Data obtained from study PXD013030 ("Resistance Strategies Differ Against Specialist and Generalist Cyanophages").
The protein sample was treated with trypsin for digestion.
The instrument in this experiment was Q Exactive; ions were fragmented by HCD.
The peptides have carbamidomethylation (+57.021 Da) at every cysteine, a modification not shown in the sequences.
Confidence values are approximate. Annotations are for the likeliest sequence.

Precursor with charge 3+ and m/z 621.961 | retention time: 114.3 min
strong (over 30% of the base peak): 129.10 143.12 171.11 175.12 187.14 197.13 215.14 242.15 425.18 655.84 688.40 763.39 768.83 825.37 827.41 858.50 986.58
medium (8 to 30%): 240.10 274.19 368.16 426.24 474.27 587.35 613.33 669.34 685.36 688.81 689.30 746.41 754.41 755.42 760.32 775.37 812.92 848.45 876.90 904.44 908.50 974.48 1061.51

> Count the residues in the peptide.
17 residues long.

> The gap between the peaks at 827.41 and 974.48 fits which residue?
Subtraction gives 147.07, which matches the residue mass of phenylalanine (F) (147.07).

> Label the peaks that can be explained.
175.12 [y(1) +R], 274.19 [y(2) +V], 669.34 [y(6)], 827.41 [y(8) +GT], 974.48 [y(9) +F], 1061.51 [y(10) +S], 688.81 [y(13) 2+ +GEE], 768.83 [y(14) 2+ +C], 825.37 [y(15) 2+ +L], 215.14 [b(2) +IT], 760.32 [y(14)-NH3 2+], 197.13 [b(2)-H2O], 187.14 [a(2)]

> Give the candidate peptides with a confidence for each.
- ITLCGEESFGTGSNHVR | 99%
Looks chimeric with: EQQGITLAEVR, charge 2, m/z 622.34; its peaks: 474.27 [y(4)], 587.35 [y(5)], 688.40 [y(6)], 858.50 [y(8)]